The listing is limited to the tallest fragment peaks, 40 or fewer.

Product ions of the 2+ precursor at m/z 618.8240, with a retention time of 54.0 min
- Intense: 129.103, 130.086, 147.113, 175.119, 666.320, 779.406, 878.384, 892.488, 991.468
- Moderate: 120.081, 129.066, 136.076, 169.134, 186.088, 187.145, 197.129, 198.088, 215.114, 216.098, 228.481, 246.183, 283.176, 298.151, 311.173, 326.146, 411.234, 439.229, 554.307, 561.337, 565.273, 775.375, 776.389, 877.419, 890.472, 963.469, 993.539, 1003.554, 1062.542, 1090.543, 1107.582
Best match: EFRGLGDCLVK, high, 95%
Chemical formula: C54H89N15O16S
Calculated monoisotopic mass: 1235.6332 Da
Error: +0.2 ppm
Backbone bonds with an ion: 5 of 10
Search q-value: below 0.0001
Measured neutral mass: 1235.633 Da
Assignments: 120.081 is imm. F | 129.103 is y(1)-H2O+ | 130.086 is y(1)-NH3+ | 147.113 is y(1)+ | 246.183 is y(2)+ | 554.307 is y(10)++ | 775.375 is b(7)+ | 878.384 is b(8)+ | 963.469 is a(9)+ | 991.468 is b(9)+ | 1062.542 is a(10)+ | 1090.543 is b(10)+ | 1107.582 is y(10)+

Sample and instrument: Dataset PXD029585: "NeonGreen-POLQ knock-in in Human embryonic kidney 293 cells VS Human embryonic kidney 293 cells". The sample is from Homo sapiens. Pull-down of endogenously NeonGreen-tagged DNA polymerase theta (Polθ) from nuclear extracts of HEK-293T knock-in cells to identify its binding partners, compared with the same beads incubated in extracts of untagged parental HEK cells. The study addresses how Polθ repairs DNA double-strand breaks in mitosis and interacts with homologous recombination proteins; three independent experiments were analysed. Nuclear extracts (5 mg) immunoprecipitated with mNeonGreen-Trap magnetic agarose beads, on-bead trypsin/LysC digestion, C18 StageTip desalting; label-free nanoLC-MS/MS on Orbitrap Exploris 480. The sample: strain: HEK-293T; material: nuclear extract; extract: mNeonGreen-Trap immunoprecipitation. Cleavage enzyme: trypsin. Run on Orbitrap Exploris 480, fragmented with HCD.